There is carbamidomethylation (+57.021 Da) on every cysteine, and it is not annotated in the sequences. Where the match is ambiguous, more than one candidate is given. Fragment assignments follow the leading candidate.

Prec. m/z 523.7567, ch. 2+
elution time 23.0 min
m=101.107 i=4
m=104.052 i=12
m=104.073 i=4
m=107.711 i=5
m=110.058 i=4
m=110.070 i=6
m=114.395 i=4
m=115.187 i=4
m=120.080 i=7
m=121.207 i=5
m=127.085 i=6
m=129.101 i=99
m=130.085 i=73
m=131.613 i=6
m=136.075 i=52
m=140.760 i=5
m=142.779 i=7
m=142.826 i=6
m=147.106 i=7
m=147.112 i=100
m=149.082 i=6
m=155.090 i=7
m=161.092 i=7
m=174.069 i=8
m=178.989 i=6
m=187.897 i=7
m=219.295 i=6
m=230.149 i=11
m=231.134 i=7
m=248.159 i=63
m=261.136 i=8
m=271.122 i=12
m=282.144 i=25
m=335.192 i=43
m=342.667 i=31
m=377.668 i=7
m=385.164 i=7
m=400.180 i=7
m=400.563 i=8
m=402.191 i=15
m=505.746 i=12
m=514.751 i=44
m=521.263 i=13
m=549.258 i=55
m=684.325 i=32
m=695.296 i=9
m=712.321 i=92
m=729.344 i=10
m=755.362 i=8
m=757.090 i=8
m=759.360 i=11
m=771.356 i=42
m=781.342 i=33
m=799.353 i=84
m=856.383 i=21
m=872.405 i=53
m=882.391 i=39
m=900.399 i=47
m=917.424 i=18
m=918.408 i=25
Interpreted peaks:
mz,ion
147.112,y1
129.101,y1-18
712.321,b5
799.353,b6
130.085,y1-17
248.159,y2
549.258,b4
872.405,a7
136.075,Imm-Y
900.399,b7
514.751,precursor-18^2+
335.192,y3
771.356,a6
882.391,b7-18
781.342,b6-18
684.325,a5
402.191,b3
521.263,a4
104.052,Imm-M
271.122,b2-17
230.149,y2-18
759.360,y6
695.296,b5-17
400.180,b6^2+
385.164,b3-17
231.134,y2-17
120.080,Imm-F
101.107,Imm-K
Assignment: MRNFYSTK
Estimated confidence: 0.99
Modifications: none | Formula: C46H71N13O13S | Calculated monoisotopic mass: 1045.5015 Da | Precursor mass error: -2.5 ppm | Intensity explained: 78% | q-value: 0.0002 | From protein: Uncharacterized protein (Fjoh_0504, A5FMM2) | Protein's organism: Flavobacterium johnsoniae | Residues whose order the peaks leave open: M1-R2

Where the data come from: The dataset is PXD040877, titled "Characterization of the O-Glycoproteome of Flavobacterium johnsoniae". The sample material stems from Flavobacterium johnsoniae UW101. Conditions of this sample: strain: UW101; extract: SDS-PAGE gel bands, trypsin digest. Digestion was done with trypsin. These spectra were measured on Orbitrap Fusion Lumos.